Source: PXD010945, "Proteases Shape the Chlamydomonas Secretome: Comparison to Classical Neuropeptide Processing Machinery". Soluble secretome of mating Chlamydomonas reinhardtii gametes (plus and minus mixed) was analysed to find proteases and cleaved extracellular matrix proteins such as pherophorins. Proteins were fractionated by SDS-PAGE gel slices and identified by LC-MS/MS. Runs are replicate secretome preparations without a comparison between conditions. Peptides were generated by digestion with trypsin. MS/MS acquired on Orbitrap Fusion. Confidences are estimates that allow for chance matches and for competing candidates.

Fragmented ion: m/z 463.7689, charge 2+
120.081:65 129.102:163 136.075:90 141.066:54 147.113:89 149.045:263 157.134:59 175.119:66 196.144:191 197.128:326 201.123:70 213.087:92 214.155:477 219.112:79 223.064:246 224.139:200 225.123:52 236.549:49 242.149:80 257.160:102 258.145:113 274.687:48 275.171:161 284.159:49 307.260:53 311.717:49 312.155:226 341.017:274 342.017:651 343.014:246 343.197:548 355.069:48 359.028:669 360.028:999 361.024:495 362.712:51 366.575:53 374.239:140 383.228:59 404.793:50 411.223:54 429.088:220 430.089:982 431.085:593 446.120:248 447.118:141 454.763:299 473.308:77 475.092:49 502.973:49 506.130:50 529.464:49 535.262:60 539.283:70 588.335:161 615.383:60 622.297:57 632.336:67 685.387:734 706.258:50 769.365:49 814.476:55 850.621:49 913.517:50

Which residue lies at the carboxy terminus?
K, that is, lysine.

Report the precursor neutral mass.
Neutral mass = 2 × (m/z − 1.00728) = 925.523 Da.

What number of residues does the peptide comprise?
Length: 8 residues.

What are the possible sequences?
#1 QLPDVVQK | 0.99

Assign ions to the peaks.
mz,ion
685.387,y6
343.197,y6^2+
214.155,a2
454.763,prec-H2O^2+
312.155,int PDV
224.139,b2-H2O
129.102,y1-H2O
588.335,y5
275.171,y2
374.239,y3
258.145,y2-NH3
257.160,y2-H2O
147.113,y1
242.149,b2
473.308,y4
539.283,int PDVVQ
411.223,int PDVV
225.123,b2-NH3